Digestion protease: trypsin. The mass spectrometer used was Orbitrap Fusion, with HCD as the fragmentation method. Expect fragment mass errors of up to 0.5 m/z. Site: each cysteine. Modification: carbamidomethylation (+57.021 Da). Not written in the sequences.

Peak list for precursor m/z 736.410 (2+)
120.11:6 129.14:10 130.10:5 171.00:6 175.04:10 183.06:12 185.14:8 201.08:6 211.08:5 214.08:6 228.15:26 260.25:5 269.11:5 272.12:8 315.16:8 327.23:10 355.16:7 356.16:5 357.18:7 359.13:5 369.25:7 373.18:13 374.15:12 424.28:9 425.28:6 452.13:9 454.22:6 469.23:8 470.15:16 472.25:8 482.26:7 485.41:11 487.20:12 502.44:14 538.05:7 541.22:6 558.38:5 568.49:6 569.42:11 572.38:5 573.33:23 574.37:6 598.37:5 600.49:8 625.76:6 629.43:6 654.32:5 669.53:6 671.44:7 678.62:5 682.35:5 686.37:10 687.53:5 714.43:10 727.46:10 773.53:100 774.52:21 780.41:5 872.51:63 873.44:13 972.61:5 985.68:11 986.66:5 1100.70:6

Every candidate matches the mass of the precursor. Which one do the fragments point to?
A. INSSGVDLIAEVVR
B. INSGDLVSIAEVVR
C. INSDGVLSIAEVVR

Chosen: B (INSGDLVSIAEVVR).

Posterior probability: 0.99
Fragment annotation: 175.04 -> y1+ | 211.08 -> b2-NH3+ | 228.15 -> b2+ | 315.16 -> b3+ | 373.18 -> y3+ | 469.23 -> b5-H2O+ | 470.15 -> b5-NH3+ | 485.41 -> y4-NH3+ | 487.20 -> b5+ | 502.44 -> y4+ | 572.38 -> a6+ | 573.33 -> y5+ | 574.37 -> y5+ iso1 | 600.49 -> b6+ | 669.53 -> y6-NH3+ | 682.35 -> b7-NH3+ | 686.37 -> y6+ | 687.53 -> y6+ iso1 | 727.46 -> precursor-H2O++ | 773.53 -> y7+ | 774.52 -> y7+ iso1 | 872.51 -> y8+ | 873.44 -> y8+ iso1 | 985.68 -> y9+ | 986.66 -> y9+ iso1 | 1100.70 -> y10+